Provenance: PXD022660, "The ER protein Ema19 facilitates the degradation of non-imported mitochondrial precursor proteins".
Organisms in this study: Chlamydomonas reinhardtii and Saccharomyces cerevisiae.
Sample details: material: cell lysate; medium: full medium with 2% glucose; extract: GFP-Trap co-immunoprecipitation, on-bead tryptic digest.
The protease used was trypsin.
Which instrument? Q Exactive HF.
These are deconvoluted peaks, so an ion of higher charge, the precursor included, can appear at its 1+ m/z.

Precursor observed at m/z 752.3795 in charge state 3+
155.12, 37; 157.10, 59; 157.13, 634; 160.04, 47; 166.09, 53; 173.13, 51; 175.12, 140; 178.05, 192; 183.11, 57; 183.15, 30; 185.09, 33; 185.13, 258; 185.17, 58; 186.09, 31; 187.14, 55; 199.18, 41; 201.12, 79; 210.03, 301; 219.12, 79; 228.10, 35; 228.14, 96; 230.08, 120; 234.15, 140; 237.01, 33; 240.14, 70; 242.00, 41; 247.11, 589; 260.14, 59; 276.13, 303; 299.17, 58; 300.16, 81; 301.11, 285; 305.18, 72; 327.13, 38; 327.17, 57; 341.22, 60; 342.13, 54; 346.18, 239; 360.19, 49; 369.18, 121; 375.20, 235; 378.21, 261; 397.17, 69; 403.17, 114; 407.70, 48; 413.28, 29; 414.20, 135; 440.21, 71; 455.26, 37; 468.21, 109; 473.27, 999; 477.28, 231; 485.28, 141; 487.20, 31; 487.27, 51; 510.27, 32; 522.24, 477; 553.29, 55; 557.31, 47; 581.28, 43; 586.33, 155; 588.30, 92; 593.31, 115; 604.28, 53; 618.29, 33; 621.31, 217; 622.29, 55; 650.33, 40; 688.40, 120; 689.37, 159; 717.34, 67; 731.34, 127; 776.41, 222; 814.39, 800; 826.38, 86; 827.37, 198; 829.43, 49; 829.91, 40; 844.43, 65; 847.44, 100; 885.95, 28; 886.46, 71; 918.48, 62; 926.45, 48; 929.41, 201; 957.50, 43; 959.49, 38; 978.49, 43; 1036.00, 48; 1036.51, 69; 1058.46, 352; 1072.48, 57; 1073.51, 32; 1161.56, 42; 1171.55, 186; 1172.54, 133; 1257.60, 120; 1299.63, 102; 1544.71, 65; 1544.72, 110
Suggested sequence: ALDNALINMKIEDPEDPAASK
Certainty: 0.99
Mods: none
Elemental formula: C96H159N25O35S
Precursor error: +0.7 ppm
Source protein: Glycogen phosphorylase (GPH1, P06738)
Position in protein: 134-154
Taxon: Saccharomyces cerevisiae
Observed mass: 2254.117 Da
Peak identities:
157.13: a(2)
185.13: b(2)
228.14: y(5)-H2O^2+
234.15: y(2)
240.14: int PAA
299.17: int NAL
300.16: b(3)
301.11: int DNA
305.18: y(3)
327.17: int PAAS
341.22: int LIN
342.13: int EDP
397.17: b(4)-NH3
407.70: y(8)^2+
414.20: b(4)
455.26: y(5)-H2O
468.21: b(5)-NH3
473.27: y(5)
487.27: int INMK
588.30: y(6)
650.33: y(12)^2+
717.34: y(7)
814.39: y(8)
829.43: y(15)^2+
885.95: y(16)^2+
929.41: y(9)
978.49: y(18)^2+
1036.00: y(19)^2+
1058.46: y(10)
1171.55: y(11)
1299.63: y(12)
1544.72: y(14)